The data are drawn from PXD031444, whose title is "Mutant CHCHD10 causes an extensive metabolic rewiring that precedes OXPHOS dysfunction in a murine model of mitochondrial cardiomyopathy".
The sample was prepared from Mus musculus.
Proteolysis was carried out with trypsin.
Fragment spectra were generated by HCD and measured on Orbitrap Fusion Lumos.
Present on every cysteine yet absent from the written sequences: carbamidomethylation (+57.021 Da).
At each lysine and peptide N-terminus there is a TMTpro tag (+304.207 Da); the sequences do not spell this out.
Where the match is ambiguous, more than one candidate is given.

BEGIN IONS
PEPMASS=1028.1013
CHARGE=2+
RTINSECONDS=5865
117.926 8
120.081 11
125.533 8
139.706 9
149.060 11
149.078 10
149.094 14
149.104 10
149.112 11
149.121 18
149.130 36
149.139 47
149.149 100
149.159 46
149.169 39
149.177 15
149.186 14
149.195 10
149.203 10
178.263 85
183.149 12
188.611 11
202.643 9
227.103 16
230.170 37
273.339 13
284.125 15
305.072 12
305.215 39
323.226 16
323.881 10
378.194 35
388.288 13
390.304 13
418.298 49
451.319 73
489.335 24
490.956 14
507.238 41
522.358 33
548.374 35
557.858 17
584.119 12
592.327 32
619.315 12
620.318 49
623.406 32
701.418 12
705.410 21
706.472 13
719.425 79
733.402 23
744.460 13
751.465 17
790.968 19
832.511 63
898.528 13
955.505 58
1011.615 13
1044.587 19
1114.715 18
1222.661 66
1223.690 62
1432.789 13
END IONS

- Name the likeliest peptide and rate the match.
  * LATELPDLFQTAK: 0.99

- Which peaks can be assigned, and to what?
  451.319: y(1)
522.358: y(2)
623.406: y(3)
751.465: y(4)
898.528: y(5)
1011.615: y(6)
1223.690: y(8)
733.402: y(10)^2
418.298: b(1)
489.335: b(2)
719.425: b(4)
832.511: b(5)
1044.587: b(7)
1432.789: b(10)
701.418: b(4)-H2O
390.304: a(1)
120.081: immonium F
305.215: tag ion

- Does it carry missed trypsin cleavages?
  Zero missed sites.